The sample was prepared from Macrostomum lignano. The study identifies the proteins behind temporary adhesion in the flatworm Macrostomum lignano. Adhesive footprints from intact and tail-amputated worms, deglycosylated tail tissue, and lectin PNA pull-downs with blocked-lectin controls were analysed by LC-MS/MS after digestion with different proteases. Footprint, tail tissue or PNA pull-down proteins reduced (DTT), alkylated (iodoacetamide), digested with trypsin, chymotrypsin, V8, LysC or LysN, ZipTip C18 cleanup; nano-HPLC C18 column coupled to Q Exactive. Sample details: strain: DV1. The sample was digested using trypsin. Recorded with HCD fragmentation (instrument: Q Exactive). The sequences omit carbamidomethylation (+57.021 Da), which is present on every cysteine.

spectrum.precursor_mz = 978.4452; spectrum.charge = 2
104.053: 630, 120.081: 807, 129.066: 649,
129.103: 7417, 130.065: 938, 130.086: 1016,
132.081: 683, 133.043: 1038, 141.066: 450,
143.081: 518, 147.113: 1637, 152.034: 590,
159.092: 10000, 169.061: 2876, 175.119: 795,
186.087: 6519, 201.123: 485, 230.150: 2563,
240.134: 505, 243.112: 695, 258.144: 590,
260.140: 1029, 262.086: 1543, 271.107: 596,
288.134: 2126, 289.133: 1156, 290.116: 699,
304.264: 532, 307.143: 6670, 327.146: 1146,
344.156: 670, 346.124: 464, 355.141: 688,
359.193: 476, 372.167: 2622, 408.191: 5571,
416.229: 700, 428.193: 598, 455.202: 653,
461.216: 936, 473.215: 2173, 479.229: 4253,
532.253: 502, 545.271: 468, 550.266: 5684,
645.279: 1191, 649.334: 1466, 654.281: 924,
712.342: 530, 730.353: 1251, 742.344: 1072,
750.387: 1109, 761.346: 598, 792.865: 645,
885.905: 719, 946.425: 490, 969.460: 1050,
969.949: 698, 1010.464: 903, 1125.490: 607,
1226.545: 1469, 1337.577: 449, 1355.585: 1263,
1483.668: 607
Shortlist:
* GQWTKETDEMTVAATCK [confident]
Modified residues: only the fixed ones
Formula: C81H130N22O30S2
Share of listed intensity explained: 89%
Bond coverage: 14 of 16
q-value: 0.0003
Residues whose order the peaks leave open: G1-Q2, E9-M10
Labelled peaks:
y1: 147.113
y2: 307.143
y3: 408.191
y4: 479.229
y5: 550.266
y6: 649.334
y7: 750.387
y9: 1010.464
y10: 1125.490
y11: 1226.545
y12: 1355.585
y13: 1483.668
y13++: 742.344
y14++: 792.865
y15++: 885.905
b2: 186.087
b3: 372.167
b4: 473.215
b6: 730.353
b8: 946.425
b11++: 654.281
y1-H2O: 129.103
y1-NH3: 130.086
y2-H2O: 289.133
y2-NH3: 290.116
y4-H2O: 461.216
y5-H2O: 532.253
y12-H2O: 1337.577
b2-NH3: 169.061
b3-NH3: 355.141
b4-H2O: 455.202
b6-H2O: 712.342
b11-H2O++: 645.279
int. AA: 143.081
int. TV: 201.123
int. TK: 230.150
int. KE-H2O: 240.134
int. KE: 258.144
int. WT-CO: 260.140
int. TC: 262.086
int. WT: 288.134
int. ETD: 346.124
int. TKE: 359.193
int. WTK: 416.229
int. WTKE: 545.271
Imm-M: 104.053
Imm-C(cam): 133.043
Imm-W: 159.092